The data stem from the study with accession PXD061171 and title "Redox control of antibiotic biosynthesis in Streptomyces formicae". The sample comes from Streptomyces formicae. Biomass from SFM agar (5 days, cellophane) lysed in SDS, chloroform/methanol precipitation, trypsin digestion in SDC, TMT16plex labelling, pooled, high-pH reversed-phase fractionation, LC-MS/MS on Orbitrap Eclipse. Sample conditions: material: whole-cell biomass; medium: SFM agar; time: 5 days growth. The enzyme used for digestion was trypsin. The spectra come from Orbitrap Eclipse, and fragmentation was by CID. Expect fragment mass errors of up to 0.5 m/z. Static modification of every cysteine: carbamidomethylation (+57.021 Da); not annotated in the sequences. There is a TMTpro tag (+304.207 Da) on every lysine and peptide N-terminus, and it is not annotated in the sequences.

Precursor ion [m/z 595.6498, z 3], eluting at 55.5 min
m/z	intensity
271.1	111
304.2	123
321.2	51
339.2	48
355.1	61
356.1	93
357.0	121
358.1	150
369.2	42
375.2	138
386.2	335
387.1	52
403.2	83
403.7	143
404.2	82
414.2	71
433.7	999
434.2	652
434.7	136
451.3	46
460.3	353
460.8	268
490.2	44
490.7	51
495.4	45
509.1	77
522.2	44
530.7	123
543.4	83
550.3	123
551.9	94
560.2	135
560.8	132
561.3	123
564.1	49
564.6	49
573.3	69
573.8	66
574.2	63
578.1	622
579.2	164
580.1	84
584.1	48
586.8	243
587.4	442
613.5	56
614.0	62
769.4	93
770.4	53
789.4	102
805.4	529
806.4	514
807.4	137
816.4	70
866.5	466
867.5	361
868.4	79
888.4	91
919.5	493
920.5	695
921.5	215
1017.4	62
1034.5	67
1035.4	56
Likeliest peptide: TEAAELPPAPEEAR (prob. 0.90)
Chemical formula: C71[13C]7H126N18[15N]2O27; Explained intensity: 20%; From protein: Ribosomal RNA small subunit methyltransferase G (rsmG, A0A291QC41); Taxon: Streptomyces formicae; Observed mass: 1783.928 Da; Stretches of unproven order: T1-E5, P8-E11, E12-R14
Identified fragments: y8²⁺ 433.7, b6 919.5, y8 866.5, y3 375.2, y7 769.4, b7²⁺ 509.1, y9²⁺ 490.2